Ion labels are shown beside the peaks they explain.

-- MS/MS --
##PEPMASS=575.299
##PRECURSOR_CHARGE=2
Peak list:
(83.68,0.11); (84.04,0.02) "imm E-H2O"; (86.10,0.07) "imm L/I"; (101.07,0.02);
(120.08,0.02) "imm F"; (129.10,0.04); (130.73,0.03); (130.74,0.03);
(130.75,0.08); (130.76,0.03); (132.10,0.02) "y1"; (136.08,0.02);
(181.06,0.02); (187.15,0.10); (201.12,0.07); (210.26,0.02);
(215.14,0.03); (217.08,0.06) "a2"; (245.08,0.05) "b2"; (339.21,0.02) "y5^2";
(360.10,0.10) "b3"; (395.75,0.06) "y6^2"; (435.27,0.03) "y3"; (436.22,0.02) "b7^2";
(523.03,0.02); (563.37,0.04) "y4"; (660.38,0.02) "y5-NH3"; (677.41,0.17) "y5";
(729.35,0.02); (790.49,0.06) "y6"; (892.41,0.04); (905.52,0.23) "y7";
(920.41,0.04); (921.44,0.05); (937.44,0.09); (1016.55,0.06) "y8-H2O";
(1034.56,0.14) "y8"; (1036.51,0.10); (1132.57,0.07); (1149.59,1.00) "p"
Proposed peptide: DEDINKRFL (secure)
Molecular formula: C50H80N14O17
Protein match: Ethanolamine kinase 1 (ETNK1, Q9HBU6)

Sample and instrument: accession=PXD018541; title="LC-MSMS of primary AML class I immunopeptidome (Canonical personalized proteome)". The origin of the sample is Homo sapiens. The sample: material: xenograft tumor from NSG mouse; clinical group: acute myeloid leukemia; extract: MHC class I peptides. The workflow contained no protease digestion step. Tandem mass spectra were obtained on Q Exactive HF.